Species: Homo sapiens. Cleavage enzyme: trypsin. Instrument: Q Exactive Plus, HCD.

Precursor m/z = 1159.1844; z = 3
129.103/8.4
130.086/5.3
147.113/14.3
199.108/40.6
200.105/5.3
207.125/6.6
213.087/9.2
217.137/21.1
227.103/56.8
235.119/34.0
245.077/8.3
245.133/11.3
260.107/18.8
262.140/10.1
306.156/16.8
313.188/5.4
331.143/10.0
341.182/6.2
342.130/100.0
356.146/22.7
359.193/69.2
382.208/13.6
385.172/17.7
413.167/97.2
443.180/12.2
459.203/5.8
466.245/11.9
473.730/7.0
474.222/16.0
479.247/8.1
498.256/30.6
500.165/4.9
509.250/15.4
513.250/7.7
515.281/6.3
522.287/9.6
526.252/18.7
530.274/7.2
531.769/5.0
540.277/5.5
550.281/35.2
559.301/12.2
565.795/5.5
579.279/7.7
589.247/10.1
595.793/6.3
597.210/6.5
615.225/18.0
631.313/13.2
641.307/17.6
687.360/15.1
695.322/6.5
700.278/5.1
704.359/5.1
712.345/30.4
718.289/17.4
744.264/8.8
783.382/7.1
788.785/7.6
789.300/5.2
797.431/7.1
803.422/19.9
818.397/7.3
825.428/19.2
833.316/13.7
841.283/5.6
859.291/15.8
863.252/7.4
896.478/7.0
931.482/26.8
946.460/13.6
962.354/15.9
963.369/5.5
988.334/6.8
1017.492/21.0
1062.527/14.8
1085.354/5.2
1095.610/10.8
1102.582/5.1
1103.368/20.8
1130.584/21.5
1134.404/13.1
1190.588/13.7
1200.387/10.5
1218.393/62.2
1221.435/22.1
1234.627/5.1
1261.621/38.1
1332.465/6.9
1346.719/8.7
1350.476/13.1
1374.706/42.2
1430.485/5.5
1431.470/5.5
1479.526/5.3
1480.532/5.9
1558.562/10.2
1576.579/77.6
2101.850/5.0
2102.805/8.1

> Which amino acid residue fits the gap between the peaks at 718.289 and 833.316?
A residue mass of 115.027, that of aspartate (D), matches the observed gap of 115.027.

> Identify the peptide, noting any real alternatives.
  MLPHAPGVQMQAIPEDAIPEESGDEDEDDPDK, 0.99

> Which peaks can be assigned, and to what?
147.113 = y1, 262.140 = y2, 359.193 = y3, 474.222 = y4, 589.247 = y5, 718.289 = y6, 833.316 = y7, 962.354 = y8, 1134.404 = y10, 1221.435 = y11, 1350.476 = y12, 1479.526 = y13, 1576.579 = y14, 788.785 = y14++, 2101.850 = y19, 245.133 = b2, 479.247 = b4, 550.281 = b5, 704.359 = b7, 803.422 = b8, 931.482 = b9, 466.245 = b9++, 1062.527 = b10, 531.769 = b10++, 1190.588 = b11, 595.793 = b11++, 1261.621 = b12, 631.313 = b12++, 1374.706 = b13, 129.103 = y1-H2O, 130.086 = y1-NH3, 341.182 = y3-H2O, 700.278 = y6-H2O, 1332.465 = y12-H2O, 1558.562 = y14-H2O, 217.137 = a2, 522.287 = a5, 306.156 = PHA internal, 313.188 = QAI internal, 331.143 = MQA internal, 342.130 = PED internal, 356.146 = PEE internal, 382.208 = PGVQ internal, 413.167 = PEDA internal, 443.180 = PEES internal, 459.203 = QMQA internal, 513.250 = PGVQM internal, 526.252 = PEDAI internal, 559.301 = PHAPGV internal, 615.225 = PEESGD internal, 641.307 = PGVQMQ internal, 1480.532 = y13 isotope